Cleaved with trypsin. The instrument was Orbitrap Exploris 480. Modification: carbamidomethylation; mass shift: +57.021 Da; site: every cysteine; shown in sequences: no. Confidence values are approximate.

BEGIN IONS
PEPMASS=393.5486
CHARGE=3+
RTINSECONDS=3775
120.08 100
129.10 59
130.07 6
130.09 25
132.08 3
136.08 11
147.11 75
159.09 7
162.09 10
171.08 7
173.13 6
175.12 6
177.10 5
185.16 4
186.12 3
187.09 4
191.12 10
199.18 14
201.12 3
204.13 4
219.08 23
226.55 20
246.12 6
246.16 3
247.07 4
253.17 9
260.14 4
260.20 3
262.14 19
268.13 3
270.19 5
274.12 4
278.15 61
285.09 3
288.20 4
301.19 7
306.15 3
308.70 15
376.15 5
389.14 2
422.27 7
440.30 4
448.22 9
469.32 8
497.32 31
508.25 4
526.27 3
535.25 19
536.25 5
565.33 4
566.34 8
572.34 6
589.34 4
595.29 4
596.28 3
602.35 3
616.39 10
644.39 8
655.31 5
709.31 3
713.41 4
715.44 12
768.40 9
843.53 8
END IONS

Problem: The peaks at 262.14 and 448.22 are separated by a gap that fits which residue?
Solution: The distance between the peaks is 186.08, which fits the residue mass of tryptophan (W), 186.08.

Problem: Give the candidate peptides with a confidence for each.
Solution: LRLGGFSWDK [0.99]

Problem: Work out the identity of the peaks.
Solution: 120.08 imm(F) | 129.10 y1-H2O | 130.09 y1-NH3 | 147.11 y1 | 159.09 imm(W) | 246.12 int(SW-CO) | 253.17 b2-NH3 | 262.14 y2 | 268.13 y4²⁺ | 270.19 b2 | 274.12 int(SW) | 389.14 int(SWD) | 440.30 b4 | 448.22 y3 | 469.32 a5 | 497.32 b5 | 535.25 y4 | 616.39 a6 | 644.39 b6 | 713.41 b7-H2O